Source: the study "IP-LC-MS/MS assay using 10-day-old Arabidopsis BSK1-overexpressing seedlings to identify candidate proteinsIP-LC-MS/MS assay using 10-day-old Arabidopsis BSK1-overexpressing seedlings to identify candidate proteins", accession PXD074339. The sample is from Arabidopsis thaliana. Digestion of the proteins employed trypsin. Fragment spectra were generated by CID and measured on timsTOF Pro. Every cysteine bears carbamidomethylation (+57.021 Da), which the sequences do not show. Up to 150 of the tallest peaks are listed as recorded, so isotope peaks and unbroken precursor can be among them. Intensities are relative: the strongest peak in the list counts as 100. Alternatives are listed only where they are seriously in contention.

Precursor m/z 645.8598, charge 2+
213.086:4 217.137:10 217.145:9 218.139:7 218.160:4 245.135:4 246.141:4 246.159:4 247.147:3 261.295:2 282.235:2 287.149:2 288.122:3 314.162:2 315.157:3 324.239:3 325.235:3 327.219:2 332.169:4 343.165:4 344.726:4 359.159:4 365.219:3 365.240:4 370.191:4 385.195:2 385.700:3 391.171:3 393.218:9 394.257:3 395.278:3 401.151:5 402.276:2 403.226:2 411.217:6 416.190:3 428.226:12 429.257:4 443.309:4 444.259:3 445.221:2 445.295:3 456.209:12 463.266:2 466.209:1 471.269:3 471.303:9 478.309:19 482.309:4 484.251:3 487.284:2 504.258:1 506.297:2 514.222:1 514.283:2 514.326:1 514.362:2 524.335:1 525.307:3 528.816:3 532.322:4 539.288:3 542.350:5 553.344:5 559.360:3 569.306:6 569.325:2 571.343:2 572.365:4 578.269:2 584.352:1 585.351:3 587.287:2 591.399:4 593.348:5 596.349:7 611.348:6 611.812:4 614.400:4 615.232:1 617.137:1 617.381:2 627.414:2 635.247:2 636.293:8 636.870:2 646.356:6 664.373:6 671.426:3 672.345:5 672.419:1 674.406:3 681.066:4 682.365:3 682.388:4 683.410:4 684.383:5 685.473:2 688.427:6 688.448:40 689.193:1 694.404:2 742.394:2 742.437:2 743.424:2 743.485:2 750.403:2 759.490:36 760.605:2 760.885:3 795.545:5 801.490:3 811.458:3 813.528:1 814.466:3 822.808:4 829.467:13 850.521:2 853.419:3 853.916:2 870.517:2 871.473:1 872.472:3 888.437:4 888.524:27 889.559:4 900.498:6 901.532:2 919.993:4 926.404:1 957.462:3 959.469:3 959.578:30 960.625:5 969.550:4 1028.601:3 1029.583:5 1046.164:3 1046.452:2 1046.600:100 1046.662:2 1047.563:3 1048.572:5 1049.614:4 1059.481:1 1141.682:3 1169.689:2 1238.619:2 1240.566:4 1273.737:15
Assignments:
365.219 y3 +FAK
478.309 y4 +L
591.399 y5 +I
688.448 y6 +P
344.726 y6^2+
759.490 y7 +A
888.524 y8 +E
959.578 y9 +A
1046.600 y10 +S
245.135 b2 +MI
332.169 b3 +S
671.426 y6-NH3
870.517 y8-H2O
1028.601 y10-H2O
1029.583 y10-NH3
1141.682 y11-H2O
571.343 y11-H2O^2+
314.162 b3-H2O
385.195 b4-H2O
217.137 a2
636.870 precursor-H2O^2+
288.122 SAE internal
359.159 SAEA internal
471.303 PILF internal
Suggested sequence: MISAEAPILFAK [0.99]
PTMs: none; Chemical formula: C60H99N13O16S; Error: -0.2 ppm; Bonds covered: 8 of 11; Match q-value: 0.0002; Observed mass: 1289.705 Da